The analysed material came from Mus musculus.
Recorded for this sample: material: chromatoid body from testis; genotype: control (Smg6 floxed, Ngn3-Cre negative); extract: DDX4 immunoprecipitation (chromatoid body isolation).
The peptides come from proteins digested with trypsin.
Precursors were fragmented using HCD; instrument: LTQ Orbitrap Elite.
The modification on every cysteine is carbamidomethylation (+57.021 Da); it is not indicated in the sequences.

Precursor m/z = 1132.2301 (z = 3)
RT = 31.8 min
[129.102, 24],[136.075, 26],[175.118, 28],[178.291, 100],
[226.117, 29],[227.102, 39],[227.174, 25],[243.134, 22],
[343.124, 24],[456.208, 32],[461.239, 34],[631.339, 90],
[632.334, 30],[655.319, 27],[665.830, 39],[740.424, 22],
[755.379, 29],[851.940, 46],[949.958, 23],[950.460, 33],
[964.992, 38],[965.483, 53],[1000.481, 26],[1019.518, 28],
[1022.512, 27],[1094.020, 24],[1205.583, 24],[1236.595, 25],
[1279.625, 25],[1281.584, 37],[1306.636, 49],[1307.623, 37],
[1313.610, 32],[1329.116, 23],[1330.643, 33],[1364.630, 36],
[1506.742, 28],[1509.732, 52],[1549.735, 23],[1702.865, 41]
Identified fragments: 175.118 is y1+ | 1330.643 is y10+ | 665.830 is y10++ | 1329.116 is y23++ | 1364.630 is y24++ | 227.174 is b2+ | 1313.610 is y10-NH3+ | 136.075 is immonium Y
Suggested sequence: LLAAGQLADALSQFHAAVDGDPDNYIAYYRR (about even)
Observed mass: 3393.668 Da